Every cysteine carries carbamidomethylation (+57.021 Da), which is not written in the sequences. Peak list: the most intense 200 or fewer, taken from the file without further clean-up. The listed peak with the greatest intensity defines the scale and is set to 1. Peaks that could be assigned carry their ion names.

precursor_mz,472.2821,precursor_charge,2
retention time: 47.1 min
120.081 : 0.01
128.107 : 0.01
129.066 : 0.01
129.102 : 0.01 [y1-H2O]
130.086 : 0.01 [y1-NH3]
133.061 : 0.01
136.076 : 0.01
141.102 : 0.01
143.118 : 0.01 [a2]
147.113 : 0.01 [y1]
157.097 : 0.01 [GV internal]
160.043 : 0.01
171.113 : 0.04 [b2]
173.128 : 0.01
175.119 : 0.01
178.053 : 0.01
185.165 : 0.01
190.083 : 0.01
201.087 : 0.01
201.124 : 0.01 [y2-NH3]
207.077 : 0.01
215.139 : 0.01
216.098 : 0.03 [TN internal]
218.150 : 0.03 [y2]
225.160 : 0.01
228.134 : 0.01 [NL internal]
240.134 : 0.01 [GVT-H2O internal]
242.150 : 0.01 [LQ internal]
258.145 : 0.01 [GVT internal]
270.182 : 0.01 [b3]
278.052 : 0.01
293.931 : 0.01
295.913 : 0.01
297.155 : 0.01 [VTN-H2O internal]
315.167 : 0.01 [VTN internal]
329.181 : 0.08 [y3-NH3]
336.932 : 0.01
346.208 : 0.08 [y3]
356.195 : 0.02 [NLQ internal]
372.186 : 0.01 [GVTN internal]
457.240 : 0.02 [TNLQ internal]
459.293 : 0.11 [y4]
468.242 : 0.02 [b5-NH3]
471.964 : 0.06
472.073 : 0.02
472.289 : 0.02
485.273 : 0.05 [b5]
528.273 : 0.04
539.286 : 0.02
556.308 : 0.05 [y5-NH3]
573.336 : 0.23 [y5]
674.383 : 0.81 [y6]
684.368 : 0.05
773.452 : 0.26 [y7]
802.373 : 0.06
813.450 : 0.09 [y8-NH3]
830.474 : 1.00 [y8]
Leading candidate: LGVTNLQAK
Match probability: 99%
Monoisotopic mass: 942.5498 Da
Matched intensity: 90%
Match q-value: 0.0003
Source protein: Collagen alpha-1(XIV) chain (COL14A1, Q05707)
Neutral mass: 942.550 Da

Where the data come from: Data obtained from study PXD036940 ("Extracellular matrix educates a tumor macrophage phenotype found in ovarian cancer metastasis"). Sample organism: Homo sapiens. Enzyme used for proteolysis: trypsin. The peptides were measured on Q Exactive.